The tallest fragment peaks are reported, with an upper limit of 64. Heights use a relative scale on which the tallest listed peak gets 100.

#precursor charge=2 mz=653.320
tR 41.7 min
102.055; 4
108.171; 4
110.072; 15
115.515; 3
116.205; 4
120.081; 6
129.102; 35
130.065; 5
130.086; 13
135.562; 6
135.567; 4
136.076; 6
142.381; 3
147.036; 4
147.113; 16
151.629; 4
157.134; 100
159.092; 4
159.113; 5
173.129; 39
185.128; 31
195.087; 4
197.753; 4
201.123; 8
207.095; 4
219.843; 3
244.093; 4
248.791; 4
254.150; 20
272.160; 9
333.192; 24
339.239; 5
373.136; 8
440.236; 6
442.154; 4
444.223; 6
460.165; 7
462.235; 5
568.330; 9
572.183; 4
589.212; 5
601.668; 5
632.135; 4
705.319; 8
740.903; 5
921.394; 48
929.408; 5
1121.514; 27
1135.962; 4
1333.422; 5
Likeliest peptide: AISISENEEWK
Probability: 0.99
Modifications: none | Molecular formula: C57H88N14O21 | Protein match: Cytochrome P450 3A13 (Cyp3a13, Q64464) | Location: 117-127 | Order taken from the database: A1-I2, S5-E6, N7-E8
Assigned peaks:
102.055; 4 (imm. E)
108.171; 4 (unassigned)
110.072; 15 (unassigned)
115.515; 3 (unassigned)
116.205; 4 (unassigned)
120.081; 6 (unassigned)
129.102; 35 (y1-H2O)
130.065; 5 (unassigned)
130.086; 13 (y1-NH3)
135.562; 6 (unassigned)
135.567; 4 (unassigned)
136.076; 6 (unassigned)
142.381; 3 (unassigned)
147.036; 4 (unassigned)
147.113; 16 (y1)
151.629; 4 (unassigned)
157.134; 100 (a2)
159.092; 4 (imm. W)
159.113; 5 (unassigned)
173.129; 39 (IS-CO internal)
185.128; 31 (b2)
195.087; 4 (unassigned)
197.753; 4 (unassigned)
201.123; 8 (IS internal)
207.095; 4 (unassigned)
219.843; 3 (unassigned)
244.093; 4 (EN internal)
248.791; 4 (unassigned)
254.150; 20 (b3-H2O)
272.160; 9 (b3)
333.192; 24 (y2)
339.239; 5 (unassigned)
373.136; 8 (ENE internal)
440.236; 6 (unassigned)
442.154; 4 (unassigned)
444.223; 6 (y3-H2O)
460.165; 7 (SENE internal)
462.235; 5 (y3)
568.330; 9 (unassigned)
572.183; 4 (unassigned)
589.212; 5 (unassigned)
601.668; 5 (unassigned)
632.135; 4 (unassigned)
705.319; 8 (y5)
740.903; 5 (unassigned)
921.394; 48 (y7)
929.408; 5 (unassigned)
1121.514; 27 (y9)
1135.962; 4 (unassigned)
1333.422; 5 (unassigned)

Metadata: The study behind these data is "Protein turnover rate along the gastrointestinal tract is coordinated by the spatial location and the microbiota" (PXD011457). Organism(s): Mus musculus. Sample details: fraction: SAX fraction pH 3. Digestion of the proteins employed trypsin. The data were collected using HCD fragmentation.